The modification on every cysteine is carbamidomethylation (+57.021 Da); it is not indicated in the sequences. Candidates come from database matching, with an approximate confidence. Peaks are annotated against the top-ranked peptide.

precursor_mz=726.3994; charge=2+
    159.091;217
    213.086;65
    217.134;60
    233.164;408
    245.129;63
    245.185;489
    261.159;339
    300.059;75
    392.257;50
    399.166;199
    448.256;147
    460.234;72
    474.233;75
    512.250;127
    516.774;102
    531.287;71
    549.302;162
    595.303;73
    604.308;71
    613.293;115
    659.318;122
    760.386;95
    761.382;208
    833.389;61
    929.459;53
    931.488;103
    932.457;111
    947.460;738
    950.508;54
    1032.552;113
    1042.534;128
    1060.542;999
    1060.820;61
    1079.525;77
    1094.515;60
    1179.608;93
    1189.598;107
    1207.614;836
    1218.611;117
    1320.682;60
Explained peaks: 159.091 [immonium W], 213.086 [internal PD], 233.164 [internal IF-CO], 245.185 [y2], 261.159 [internal IF], 392.257 [y3], 399.166 [internal PDW], 448.256 [b4], 474.233 [b8^2], 512.250 [internal PDWI], 531.287 [b5-H2O], 549.302 [b5], 595.303 [b10-H2O^2], 604.308 [b10^2], 659.318 [internal PDWIF], 761.382 [b7], 929.459 [b8-H2O], 947.460 [b8], 1032.552 [a9], 1042.534 [b9-H2O], 1060.542 [b9], 1189.598 [b10-H2O], 1207.614 [b10]
Best candidate: KVGYTPDWIFLL, near certain
Modifications: none; Molecular formula: C73H106N14O17; Error: -1.2 ppm; Order not shown by the fragments: K1-Y4, P6-D7

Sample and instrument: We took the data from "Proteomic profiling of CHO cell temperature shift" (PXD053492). Sampled organism(s): Cricetulus griseus. Sample conditions: strain: CHO-K1 (monoclonal antibody producing); material: cells; medium: SFM-II; treatment: 37 °C (no shift). The digestion used trypsin. Mass spectrometer Orbitrap Eclipse, fragmentation HCD.